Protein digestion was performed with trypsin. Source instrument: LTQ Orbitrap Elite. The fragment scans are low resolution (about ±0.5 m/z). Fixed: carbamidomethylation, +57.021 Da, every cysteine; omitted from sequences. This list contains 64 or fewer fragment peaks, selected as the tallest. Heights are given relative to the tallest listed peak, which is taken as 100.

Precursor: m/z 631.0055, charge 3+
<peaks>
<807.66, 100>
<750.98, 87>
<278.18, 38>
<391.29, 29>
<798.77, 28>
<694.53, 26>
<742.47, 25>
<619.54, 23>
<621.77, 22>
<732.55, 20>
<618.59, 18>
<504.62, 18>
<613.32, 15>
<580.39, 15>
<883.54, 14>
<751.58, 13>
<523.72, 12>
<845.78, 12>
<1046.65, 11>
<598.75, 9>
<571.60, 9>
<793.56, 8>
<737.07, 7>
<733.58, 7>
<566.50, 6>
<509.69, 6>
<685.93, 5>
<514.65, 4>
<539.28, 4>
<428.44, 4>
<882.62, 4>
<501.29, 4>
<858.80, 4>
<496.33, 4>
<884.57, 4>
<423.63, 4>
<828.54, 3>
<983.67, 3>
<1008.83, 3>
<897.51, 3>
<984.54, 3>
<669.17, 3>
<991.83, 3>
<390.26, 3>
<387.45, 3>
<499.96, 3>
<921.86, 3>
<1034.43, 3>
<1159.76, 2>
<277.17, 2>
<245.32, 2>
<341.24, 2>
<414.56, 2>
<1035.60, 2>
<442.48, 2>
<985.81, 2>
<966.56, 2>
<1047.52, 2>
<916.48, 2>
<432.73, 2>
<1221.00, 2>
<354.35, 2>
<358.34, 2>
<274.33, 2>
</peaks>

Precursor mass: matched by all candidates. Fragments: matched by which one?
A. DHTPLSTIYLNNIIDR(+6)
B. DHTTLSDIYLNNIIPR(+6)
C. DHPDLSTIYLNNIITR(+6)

Best fit: B

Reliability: 0.99
Fragment annotation: y2 at 278.18; b3 at 354.35; y3 at 391.29; y7++ at 423.63; b8++ at 442.48; y4 at 504.62; b9++ at 523.72; b10-H2O++ at 571.60; b10++ at 580.39; y5 at 618.59; b12++ at 694.53; y6 at 732.55; y6 iso1 at 733.58; b13++ at 750.98; b14-H2O++ at 798.77; b14++ at 807.66; y7-NH3 at 828.54; y7 at 845.78; b8 at 883.54; b8 iso1 at 884.57; y8 at 1008.83; b9 at 1046.65; b9 iso1 at 1047.52; b10 at 1159.76